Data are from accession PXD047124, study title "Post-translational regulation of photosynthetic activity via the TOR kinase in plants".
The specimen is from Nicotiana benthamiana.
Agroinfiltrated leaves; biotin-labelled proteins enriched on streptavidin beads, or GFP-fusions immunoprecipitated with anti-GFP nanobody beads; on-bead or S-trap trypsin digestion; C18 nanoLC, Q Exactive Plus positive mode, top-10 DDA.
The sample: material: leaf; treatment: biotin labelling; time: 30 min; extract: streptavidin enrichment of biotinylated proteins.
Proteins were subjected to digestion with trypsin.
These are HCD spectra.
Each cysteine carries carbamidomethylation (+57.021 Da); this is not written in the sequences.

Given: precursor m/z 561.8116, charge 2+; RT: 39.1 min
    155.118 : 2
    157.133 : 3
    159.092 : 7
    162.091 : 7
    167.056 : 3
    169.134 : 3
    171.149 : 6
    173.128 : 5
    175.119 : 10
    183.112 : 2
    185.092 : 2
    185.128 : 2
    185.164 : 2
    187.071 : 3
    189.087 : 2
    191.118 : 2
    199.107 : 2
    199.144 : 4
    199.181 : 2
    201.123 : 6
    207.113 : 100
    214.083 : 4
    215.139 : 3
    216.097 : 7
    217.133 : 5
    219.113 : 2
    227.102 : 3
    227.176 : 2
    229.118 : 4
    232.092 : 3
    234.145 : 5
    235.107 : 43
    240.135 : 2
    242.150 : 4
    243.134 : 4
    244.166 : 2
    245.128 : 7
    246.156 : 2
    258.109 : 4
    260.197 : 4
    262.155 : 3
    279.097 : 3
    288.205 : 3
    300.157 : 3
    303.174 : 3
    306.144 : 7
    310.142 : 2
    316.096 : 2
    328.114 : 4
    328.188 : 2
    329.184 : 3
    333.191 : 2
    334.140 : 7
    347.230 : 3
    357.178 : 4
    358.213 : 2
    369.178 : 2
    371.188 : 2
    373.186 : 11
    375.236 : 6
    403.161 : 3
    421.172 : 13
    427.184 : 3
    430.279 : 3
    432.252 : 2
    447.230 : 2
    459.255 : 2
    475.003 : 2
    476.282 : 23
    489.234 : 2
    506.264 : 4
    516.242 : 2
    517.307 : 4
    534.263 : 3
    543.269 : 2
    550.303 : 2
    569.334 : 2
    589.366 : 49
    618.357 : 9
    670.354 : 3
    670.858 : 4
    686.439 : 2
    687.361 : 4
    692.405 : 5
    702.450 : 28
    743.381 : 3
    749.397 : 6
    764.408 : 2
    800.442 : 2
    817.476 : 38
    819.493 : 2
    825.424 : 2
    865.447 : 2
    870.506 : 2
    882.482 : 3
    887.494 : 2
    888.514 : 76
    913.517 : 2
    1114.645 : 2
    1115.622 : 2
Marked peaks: 175.119 -> y(1); 288.205 -> y(2); 375.236 -> y(3); 476.282 -> y(4); 589.366 -> y(5); 702.450 -> y(6); 817.476 -> y(7); 888.514 -> y(8); 235.107 -> b(2); 306.144 -> b(3); 421.172 -> b(4); 358.213 -> y(3)-NH3; 459.255 -> y(4)-NH3; 800.442 -> y(7)-NH3; 870.506 -> y(8)-H2O; 403.161 -> b(4)-H2O; 516.242 -> b(5)-H2O; 207.113 -> a(2); 173.128 -> SI-CO internal; 183.112 -> SI-H2O internal; 187.071 -> AD internal; 189.087 -> TS internal; 191.118 -> FA-CO internal; 199.181 -> II-CO internal; 201.123 -> SI internal; 215.139 -> IT internal; 219.113 -> FA internal; 227.176 -> II internal; 229.118 -> DI internal; 300.157 -> ADI internal; 334.140 -> FAD internal
Leading candidate: SFADIITSIR
Reliability: high, 99%
Mods: none
Elemental formula: C50H83N13O16
Theoretical neutral mass: 1121.6081 Da
Matched intensity: 66%
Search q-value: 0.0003
Looks chimeric with: GM[Oxidation]ESGIDDIMTSLAAR, 3+, precursor 561.60. Ions: 246.156 -> y(2); 430.279 -> y(4); 517.307 -> y(5); 618.357 -> y(6); 749.397 -> y(7)